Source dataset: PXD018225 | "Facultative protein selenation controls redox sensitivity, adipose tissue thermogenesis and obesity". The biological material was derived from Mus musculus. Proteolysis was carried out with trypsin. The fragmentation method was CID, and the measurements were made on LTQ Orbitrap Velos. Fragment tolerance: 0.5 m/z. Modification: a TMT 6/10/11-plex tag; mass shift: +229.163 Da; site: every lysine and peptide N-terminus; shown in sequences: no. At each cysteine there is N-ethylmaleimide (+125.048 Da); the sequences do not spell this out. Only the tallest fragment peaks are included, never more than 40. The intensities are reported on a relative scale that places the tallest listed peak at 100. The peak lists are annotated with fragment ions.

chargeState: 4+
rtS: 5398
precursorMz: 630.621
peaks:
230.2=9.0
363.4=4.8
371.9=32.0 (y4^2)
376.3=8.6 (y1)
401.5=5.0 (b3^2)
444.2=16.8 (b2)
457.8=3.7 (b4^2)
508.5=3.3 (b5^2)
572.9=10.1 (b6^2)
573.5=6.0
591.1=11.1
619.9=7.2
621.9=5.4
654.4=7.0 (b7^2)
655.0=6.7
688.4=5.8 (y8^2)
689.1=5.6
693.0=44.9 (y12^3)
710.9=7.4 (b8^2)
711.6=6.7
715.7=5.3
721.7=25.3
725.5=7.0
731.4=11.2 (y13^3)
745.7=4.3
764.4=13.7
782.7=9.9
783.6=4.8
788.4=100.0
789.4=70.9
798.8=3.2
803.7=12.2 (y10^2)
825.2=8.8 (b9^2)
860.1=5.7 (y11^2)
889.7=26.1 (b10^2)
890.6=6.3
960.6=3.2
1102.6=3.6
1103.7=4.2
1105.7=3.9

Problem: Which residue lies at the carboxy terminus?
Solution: Lysine (K).

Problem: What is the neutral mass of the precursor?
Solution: 2518.455 Da, calculated as (m/z − 1.00728) × 4.

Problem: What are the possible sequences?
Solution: {"VDKITEYLCEPLRK": "confident, 99%"}

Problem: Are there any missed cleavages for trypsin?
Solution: Yes, 2; the enzyme did not cut after K3 and R13.

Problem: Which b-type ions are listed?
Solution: b2, b3, b4, b5, b6, b7, b8, b9 and b10.

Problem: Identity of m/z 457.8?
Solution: You are looking at b4^2 at m/z 457.8, which corresponds to the first 4 residues (VDKI), charge 2+.

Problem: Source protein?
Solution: AP-1 complex subunit beta-1 (Ap1b1, O35643), residues 115 to 128 (other genes whose proteins hold it: 1).